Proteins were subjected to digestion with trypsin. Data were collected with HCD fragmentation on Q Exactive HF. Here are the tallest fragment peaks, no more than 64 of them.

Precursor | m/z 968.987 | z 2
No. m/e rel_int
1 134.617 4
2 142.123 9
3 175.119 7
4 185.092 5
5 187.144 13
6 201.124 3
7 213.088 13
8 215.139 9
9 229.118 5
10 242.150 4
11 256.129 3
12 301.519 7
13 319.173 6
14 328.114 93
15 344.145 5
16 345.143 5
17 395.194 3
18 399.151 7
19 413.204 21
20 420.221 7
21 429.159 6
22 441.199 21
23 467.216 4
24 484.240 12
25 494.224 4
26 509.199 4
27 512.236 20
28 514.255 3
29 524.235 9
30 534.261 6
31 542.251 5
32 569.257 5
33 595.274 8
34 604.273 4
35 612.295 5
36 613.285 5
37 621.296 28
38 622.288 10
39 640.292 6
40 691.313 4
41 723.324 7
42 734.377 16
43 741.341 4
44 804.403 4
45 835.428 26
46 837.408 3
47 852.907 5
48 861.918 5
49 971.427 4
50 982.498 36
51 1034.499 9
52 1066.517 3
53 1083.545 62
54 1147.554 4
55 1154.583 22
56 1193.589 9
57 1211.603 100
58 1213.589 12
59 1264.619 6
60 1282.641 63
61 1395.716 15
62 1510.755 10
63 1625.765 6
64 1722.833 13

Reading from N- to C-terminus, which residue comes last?
That is arginine (R).

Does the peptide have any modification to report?
Modifications to report: none.

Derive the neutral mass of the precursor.
1935.959 Da, i.e. (m/z − 1.00728) × 2.

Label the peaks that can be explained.
175.119 y1 | 185.092 int PD-28 | 187.144 a2 | 201.124 int IS | 213.088 int PD | 215.139 b2 | 229.118 int DL | 242.150 int LAG | 319.173 y3 | 328.114 int PDD | 344.145 int DDL | 420.221 y4 | 429.159 int TPDD | 441.199 int PDDL | 512.236 int PDDLA | 514.255 a5 | 524.235 b5-18 | 534.261 y5 | 542.251 b5 | 569.257 int PDDLAG | 604.273 y6-17 | 621.296 y6 | 734.377 y7 | 835.428 y8 | 852.907 y17-18(2+) | 861.918 y17(2+) | 982.498 y9 | 1066.517 y10-17 | 1083.545 y10 | 1154.583 y11 | 1193.589 y12-18 | 1211.603 y12 | 1264.619 y13-18 | 1282.641 y13 | 1395.716 y14 | 1510.755 y15 | 1625.765 y16 | 1722.833 y17

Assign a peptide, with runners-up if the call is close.
ITPDDLAGATFTISNTGSR (very high, 99%)

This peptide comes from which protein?
Dihydrolipoamide acetyltransferase component of pyruvate dehydrogenase complex (sucB, A0ABY6I6W8), residues 507 to 525.

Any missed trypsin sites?
None were missed.

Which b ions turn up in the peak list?
b2 and b5.